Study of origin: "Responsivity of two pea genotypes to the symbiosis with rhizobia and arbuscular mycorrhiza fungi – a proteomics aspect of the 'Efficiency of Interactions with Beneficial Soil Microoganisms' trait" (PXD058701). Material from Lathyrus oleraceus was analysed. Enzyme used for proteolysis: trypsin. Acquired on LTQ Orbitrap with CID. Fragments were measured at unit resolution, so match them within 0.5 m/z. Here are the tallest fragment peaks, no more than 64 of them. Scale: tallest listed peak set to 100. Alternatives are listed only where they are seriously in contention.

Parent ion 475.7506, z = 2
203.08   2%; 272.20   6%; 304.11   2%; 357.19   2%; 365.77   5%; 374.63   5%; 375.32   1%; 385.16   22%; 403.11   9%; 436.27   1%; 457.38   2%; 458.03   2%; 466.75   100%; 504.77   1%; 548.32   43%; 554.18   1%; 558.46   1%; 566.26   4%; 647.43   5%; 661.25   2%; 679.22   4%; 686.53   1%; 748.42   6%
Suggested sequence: SDTVYLPR, confident
Formula: C42H67N11O14
Mass error: -0.3 ppm
Backbone bonds with an ion: 5 of 7
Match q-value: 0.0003
Measured neutral mass: 949.487 Da
Order not shown by the fragments: S1-D2, P7-R8
Assigned peaks: 203.08 b2; 272.20 y2; 304.11 b3; 365.77 y6-H2O(2+); 374.63 y6(2+); 385.16 y3 or b4-H2O; 403.11 b4; 466.75 prec-H2O(2+); 548.32 y4; 566.26 b5; 647.43 y5; 661.25 b6-H2O; 679.22 b6